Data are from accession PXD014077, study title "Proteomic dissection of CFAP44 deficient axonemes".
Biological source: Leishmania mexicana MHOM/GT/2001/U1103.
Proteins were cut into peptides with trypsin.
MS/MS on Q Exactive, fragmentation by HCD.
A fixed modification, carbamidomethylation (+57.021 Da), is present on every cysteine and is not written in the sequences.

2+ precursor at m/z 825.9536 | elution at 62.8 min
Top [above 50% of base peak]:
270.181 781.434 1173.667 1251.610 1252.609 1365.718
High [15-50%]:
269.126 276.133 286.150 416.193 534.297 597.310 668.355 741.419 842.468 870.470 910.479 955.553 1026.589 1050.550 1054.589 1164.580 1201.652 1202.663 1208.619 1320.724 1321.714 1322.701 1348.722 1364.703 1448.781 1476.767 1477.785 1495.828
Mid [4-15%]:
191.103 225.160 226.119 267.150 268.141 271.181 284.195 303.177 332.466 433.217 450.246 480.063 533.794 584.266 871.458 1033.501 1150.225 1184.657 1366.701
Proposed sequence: VGILSDRELAFFQR
Match confidence: 0.99
Modified residues: none
Chemical formula: C75H119N21O21
Calculated monoisotopic mass: 1649.8889 Da
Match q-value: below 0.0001
Neutral mass: 1649.893 Da
Residues the ladder does not order: V1-I3, L4-D6
Labelled peaks: 270.181: b3; 276.133: internal-FQ; 284.195: internal-GIL; 286.150: y2-NH3; 303.177: y2; 433.217: y3-NH3; 450.246: y3; 533.794: y8^2; 597.310: y4; 668.355: y5; 741.419: b7; 781.434: y6; 842.468: a8; 870.470: b8; 910.479: y7; 1026.589: a10; 1054.589: b10; 1164.580: y9-NH3; 1173.667: a11; 1201.652: b11; 1202.663: b11+i; 1251.610: y10-NH3; 1252.609: y10-NH3+i; 1320.724: a12; 1348.722: b12; 1364.703: y11-NH3; 1365.718: y11-NH3+i; 1448.781: a13; 1476.767: b13; 1477.785: y12-NH3